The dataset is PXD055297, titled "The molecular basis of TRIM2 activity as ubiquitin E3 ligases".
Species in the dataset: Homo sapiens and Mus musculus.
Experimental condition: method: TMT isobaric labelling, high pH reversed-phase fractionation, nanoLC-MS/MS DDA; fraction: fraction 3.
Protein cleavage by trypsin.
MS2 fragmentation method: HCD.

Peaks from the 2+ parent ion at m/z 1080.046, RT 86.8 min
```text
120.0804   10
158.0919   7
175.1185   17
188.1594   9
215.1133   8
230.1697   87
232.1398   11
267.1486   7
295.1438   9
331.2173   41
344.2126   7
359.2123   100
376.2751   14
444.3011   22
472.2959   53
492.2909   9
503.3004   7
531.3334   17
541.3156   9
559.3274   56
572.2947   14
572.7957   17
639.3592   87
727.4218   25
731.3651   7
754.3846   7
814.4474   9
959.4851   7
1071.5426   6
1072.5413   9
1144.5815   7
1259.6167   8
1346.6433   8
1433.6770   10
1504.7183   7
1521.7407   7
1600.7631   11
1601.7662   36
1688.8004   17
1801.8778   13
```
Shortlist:
#1 (+229.16)-ELSPASSGNAVYDFFIGR (very likely, 90%)
Mods: a TMT 6/10/11-plex tag on the N-terminus | Molecular formula: C95[13C]4H148N23[15N]O30 | Theoretical neutral mass: 2158.0898 Da | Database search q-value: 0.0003 | Observed mass: 2158.077 Da | Cleavage: one end was not made by the enzyme | Order not shown by the fragments: P4-A5, S7-N9, A10-Y12, F15-I16
Peak identities: immonium F = 120.0804, y1-NH3 = 158.0919, y1 = 175.1185, y2-NH3 = 215.1133, cleaved tag = 230.1697, y2 = 232.1398, internal FF-CO = 267.1486, internal FF = 295.1438, a1 = 331.2173, b1 = 359.2123, a2 = 444.3011, b2 = 472.2959, y4 = 492.2909, a3 = 531.3334, b3-H2O = 541.3156, b3 = 559.3274, y5 = 639.3592, b5 = 727.4218, y6 = 754.3846, b6 = 814.4474, p-NH3²⁺ = 1071.5426, b9 = 1072.5413, y15 = 1600.7631